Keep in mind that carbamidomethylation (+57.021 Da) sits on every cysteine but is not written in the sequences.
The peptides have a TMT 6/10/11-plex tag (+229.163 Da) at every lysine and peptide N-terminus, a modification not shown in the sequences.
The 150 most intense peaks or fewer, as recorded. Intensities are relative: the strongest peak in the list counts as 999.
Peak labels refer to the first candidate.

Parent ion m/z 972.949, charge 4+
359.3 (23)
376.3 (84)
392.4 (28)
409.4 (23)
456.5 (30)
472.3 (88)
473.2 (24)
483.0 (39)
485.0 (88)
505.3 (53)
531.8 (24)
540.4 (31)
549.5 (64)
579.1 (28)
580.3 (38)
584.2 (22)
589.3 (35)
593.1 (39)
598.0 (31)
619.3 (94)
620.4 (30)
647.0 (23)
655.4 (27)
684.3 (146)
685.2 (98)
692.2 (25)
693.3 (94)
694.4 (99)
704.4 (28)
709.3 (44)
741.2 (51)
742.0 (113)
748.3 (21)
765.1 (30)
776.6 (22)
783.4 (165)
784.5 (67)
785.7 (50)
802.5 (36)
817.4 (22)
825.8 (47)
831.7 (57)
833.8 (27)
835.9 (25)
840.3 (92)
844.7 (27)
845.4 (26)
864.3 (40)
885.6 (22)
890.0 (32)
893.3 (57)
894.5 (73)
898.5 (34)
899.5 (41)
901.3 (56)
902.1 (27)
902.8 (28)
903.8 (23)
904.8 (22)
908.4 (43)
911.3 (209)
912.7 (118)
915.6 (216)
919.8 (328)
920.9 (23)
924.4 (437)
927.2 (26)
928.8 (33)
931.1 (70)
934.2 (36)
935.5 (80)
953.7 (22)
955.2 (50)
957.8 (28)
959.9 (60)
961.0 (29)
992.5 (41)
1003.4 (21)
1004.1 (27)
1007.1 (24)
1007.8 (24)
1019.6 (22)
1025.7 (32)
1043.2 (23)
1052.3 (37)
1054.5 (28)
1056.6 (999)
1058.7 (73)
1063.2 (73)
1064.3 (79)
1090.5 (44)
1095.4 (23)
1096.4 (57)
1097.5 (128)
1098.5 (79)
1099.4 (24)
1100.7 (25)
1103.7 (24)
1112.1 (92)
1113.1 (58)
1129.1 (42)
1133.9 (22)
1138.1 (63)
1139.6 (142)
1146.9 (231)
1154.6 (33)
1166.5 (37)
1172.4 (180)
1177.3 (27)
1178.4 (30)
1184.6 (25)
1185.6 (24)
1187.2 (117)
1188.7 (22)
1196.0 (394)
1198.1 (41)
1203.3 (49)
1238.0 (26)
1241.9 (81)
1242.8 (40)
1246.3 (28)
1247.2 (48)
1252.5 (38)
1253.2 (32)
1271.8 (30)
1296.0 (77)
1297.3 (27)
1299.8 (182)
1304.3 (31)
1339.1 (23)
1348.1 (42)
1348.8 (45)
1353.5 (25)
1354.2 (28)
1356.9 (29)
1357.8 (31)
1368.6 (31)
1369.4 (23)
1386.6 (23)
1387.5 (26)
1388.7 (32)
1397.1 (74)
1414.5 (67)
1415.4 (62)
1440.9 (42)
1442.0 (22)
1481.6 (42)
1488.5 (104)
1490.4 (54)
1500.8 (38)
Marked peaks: [(911.3, "b6"), (783.4, "b5"), (684.3, "b4"), (1097.5, "b8"), (742.0, "y16(3+)"), (619.3, "y3"), (1112.1, "y16(2+)"), (472.3, "b2"), (485.0, "b7(2+)"), (376.3, "y1"), (1241.9, "b20(2+)"), (1098.5, "b8 isotope"), (784.5, "b5 isotope"), (505.3, "y2"), (1368.6, "b11-H2O"), (620.4, "y3 isotope"), (1184.6, "b9"), (473.2, "b2 isotope"), (1369.4, "b11-H2O isotope"), (1386.6, "b11"), (817.4, "y5-H3PO4"), (748.3, "y4")]
Interpretation: ELPDVQGESDSIS[Phospho]PLLLHLEDDDFS[Phospho]ENEK
Match confidence: 80%
Next best: ELPDVQGESDS[Phospho]ISPLLLHLEDDDFS[Phospho]ENEK (confidence 15%)
Taxon: Homo sapiens | Neutral mass: 3887.767 Da

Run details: The biological source of the sample is Homo sapiens. Sample details: strain: HEK293T; material: cells; extract: phosphopeptide enrichment (Fe-NTA); fraction: 3. The protease used was trypsin. These are CID spectra acquired on Orbitrap Fusion Lumos. Low-resolution MS/MS; allow 0.5 m/z on fragment masses.